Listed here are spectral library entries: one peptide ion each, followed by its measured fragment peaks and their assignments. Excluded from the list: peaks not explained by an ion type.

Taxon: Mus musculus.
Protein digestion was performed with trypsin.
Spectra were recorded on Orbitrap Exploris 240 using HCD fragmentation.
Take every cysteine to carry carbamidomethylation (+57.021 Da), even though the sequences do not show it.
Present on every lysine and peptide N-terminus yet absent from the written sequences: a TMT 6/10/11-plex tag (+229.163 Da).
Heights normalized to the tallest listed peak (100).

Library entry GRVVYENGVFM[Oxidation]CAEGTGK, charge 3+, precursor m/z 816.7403
(120.079, 41) immonium F
(133.041, 12) immonium C(cam)
(230.166, 32) intact tag
(376.270, 14) y1+
(433.291, 47) y2+
(467.264, 13) b6++
(524.285, 19) b7++
(534.337, 25) y3+
(544.283, 10) b8-NH3++
(552.795, 75) b8++
(591.357, 100) y4+
(602.329, 59) b9++
(624.394, 17) b4-NH3+
(675.861, 43) b10++
(702.387, 19) y5-H2O+
(720.397, 64) y5+
(749.377, 9) b11++
(787.455, 9) b5-NH3+
(791.433, 45) y6+
(916.493, 10) b6-NH3+
(933.521, 11) b6+
(951.461, 34) y7+
(1034.496, 27) y8-CH4SO+
(1047.562, 11) b7+
(1076.587, 14) a8+
(1087.555, 14) b8-NH3+
(1104.582, 36) b8+
(1175.654, 57) a9+
(1181.563, 17) y9-CH4SO+
(1186.623, 8) b9-NH3+
(1203.648, 27) b9+
(1322.720, 20) a10+
(1350.715, 11) b10+
Assignment confidence: confident

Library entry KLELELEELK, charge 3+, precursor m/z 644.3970
(215.136, 9) LE-CO internal
(230.166, 52) intact tag
(243.130, 10) LE internal
(294.213, 11) b1++
(350.754, 9) b2++
(376.270, 54) y1+
(415.275, 75) b3++
(471.815, 23) b4++
(489.352, 36) y2+
(536.336, 100) b5++
(587.418, 13) b1+
(592.877, 36) b6++
(618.393, 38) y3+
(638.393, 12) prec-H2O+++
(657.397, 42) b7++
(721.917, 31) b8++
(747.432, 43) y4+
(829.541, 19) b3+
(860.515, 30) y5+
(942.623, 9) b4+
(989.555, 15) y6+
(1071.663, 20) b5+
(1102.638, 12) y7+
(1313.787, 11) b7+
(1442.829, 10) b8+
Assignment confidence: confident